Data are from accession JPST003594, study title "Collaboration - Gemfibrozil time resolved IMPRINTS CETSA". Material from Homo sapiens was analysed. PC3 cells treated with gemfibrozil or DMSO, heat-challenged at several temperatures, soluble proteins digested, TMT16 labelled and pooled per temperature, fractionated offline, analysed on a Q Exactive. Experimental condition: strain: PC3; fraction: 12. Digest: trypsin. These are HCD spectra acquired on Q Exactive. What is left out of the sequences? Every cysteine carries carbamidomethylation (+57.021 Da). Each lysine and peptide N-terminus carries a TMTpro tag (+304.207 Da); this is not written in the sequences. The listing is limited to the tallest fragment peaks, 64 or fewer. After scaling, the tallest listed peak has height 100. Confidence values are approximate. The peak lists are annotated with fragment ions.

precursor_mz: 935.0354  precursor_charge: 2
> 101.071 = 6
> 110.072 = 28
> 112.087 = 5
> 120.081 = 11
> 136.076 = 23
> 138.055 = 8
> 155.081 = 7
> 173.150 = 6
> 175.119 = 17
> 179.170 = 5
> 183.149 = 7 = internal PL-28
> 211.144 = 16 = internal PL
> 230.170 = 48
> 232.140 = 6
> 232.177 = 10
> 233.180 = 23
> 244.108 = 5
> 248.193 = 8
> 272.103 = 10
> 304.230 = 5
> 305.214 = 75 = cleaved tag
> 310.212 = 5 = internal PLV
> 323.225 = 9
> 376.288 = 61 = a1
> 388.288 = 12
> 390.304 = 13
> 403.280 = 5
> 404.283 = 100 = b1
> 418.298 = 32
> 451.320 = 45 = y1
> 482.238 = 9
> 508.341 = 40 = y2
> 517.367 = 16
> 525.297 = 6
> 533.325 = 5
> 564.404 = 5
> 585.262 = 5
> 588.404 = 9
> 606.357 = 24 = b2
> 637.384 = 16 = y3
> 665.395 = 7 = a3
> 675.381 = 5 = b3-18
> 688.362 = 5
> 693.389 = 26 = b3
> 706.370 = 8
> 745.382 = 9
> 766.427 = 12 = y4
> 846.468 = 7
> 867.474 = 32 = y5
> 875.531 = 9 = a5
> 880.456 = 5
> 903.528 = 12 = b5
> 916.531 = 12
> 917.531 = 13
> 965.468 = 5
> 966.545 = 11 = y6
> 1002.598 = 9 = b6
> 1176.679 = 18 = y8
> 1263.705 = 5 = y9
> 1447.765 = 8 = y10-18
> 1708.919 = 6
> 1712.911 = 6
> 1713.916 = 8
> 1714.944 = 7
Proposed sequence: VW(ox)SPLVTEEGK (0.90)
Modified residues: oxidation on W2
Monoisotopic mass: 1868.0541 Da
Bond coverage: 9 of 10
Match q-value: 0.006
Protein: PDZ and LIM domain protein 1 (PDLIM1, O00151)
Residues: 88-98
Stretches of unproven order: P4-L5